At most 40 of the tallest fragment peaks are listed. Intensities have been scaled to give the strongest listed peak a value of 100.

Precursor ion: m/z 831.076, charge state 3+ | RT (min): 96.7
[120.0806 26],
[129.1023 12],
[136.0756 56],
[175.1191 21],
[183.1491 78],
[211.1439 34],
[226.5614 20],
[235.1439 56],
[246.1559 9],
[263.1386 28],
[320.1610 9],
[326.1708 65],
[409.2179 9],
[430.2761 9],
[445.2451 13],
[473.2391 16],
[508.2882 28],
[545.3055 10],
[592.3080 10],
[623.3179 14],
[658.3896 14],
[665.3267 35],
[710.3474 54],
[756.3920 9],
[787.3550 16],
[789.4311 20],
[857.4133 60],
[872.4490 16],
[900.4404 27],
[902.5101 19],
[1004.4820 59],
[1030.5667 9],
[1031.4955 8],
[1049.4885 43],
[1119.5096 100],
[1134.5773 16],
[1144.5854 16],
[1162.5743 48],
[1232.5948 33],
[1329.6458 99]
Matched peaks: 175.1191 (y1) | 246.1559 (y2) | 409.2179 (y3) | 508.2882 (y4) | 623.3179 (y5) | 710.3474 (y6) | 857.4133 (y7) | 1004.4820 (y8) | 1119.5096 (y9) | 1232.5948 (y10) | 1329.6458 (y11) | 665.3267 (y11++) | 263.1386 (b2) | 320.1610 (b3) | 592.3080 (b6) | 1049.4885 (b11) | 1162.5743 (b12) | 235.1439 (a2) | 1134.5773 (a12) | 183.1491 (int IP-CO) | 211.1439 (int IP) | 326.1708 (int PLD) | 473.2391 (int PLDF) | 120.0806 (immonium F) | 136.0756 (immonium Y)
Possible identities:
1. YVGSGKLDGN[Deamidated]GIPLDFFSDVYAR [90%]
Elemental formula: C114H167N27O36
Monoisotopic mass: 2490.2067 Da
Protein: ABC-type dipeptide transport system, periplasmic component (Ferpe_0761, H9UBI5)
Protein positions: 352-374

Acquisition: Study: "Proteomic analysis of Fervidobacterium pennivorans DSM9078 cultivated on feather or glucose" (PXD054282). The sample originates from Fervidobacterium pennivorans DSM 9078. Sample details: strain: DSM 9078; genome: CP003260. Protease: trypsin. Spectra were acquired on Orbitrap Exploris 480.